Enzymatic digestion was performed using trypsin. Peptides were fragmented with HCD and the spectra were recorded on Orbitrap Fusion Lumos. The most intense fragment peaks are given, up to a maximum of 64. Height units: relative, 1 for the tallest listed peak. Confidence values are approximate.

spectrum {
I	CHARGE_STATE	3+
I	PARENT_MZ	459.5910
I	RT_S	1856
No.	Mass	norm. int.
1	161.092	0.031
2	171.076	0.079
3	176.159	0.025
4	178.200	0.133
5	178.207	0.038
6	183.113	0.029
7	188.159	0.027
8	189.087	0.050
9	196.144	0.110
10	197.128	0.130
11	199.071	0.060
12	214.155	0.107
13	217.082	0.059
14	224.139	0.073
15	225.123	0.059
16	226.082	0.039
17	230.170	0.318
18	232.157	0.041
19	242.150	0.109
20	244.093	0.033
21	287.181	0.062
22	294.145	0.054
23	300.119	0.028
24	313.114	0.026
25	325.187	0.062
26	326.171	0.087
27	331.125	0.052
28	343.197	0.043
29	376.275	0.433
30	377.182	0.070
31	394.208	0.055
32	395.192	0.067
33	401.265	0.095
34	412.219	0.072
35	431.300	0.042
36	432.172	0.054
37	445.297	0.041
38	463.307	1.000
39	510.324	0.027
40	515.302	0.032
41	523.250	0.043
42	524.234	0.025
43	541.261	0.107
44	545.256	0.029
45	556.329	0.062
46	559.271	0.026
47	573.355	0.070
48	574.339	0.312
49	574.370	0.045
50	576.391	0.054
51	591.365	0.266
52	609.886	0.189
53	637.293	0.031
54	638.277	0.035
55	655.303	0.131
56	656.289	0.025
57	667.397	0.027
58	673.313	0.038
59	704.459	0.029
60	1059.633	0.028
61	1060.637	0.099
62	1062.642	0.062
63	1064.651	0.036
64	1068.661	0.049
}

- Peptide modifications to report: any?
  Yes. To report: a TMT 6/10/11-plex tag on K10.

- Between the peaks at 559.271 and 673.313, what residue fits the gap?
  Delta = 114.042; match: asparagine (N) (residue mass 114.043).

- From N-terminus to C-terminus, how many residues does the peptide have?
  It contains 10 residues.

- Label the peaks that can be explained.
    376.275 y1
  463.307 y2
  232.157 y2^2
  591.365 y3
  242.150 b2
  343.197 b3
  559.271 b5
  673.313 b6
  445.297 y2-18
  573.355 y3-18
  574.339 y3-17
  287.181 y3-18^2
  224.139 b2-18
  225.123 b2-17
  325.187 b3-18
  326.171 b3-17
  412.219 b4-18
  541.261 b5-18
  655.303 b6-18
  656.289 b6-17
  214.155 a2
  161.092 internal TS-28
  171.076 internal TS-18
  189.087 internal TS
  199.071 internal SE-18
  217.082 internal SE
  226.082 internal EN-18
  244.093 internal EN
  313.114 internal SEN-18
  331.125 internal SEN
  432.172 internal TSEN
  230.170 intact tag

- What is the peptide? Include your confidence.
  QLTSENLQSK(+229.16) - 0.99

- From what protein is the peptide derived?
  Electron transfer flavoprotein-ubiquinone oxidoreductase, mitochondrial (Etfdh, Q921G7), residues 416 to 425.